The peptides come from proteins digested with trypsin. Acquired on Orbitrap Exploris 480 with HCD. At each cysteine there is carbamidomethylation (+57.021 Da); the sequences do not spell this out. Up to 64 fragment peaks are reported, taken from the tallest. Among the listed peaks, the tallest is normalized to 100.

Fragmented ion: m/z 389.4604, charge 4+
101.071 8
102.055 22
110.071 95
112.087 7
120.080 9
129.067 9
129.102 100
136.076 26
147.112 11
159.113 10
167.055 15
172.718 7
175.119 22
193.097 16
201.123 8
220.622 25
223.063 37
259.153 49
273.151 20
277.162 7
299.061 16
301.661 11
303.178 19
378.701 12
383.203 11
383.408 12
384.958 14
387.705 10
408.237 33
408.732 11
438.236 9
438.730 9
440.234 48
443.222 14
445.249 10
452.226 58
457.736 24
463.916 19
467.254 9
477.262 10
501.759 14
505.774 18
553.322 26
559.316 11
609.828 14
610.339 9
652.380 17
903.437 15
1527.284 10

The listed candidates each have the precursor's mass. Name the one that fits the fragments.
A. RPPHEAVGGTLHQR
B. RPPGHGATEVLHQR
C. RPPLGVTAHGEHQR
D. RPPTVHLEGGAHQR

Answer: B, RPPGHGATEVLHQR. b and y ions with a match: 7 for A, 16 for B, 4 for C and 4 for D.

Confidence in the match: near certain, 99%
Labelled peaks:
immonium Q 101.071
immonium E 102.055
immonium H 110.071
immonium R-NH3 112.087
int GA 129.067
y(1) 175.119
y(3)++ 220.622
b(5)++ 273.151
y(4)++ 277.162
b(6)++ 301.661
y(2) 303.178
b(8)-H2O++ 378.701
y(10)+++ 383.203
prec-H2O++++ 384.958
b(8)++ 387.705
b(4) 408.237
y(3) 440.234
b(9)-H2O++ 443.222
b(9)++ 452.226
y(8)++ 477.262
b(10)++ 501.759
y(9)++ 505.774
y(4) 553.322
b(9) 903.437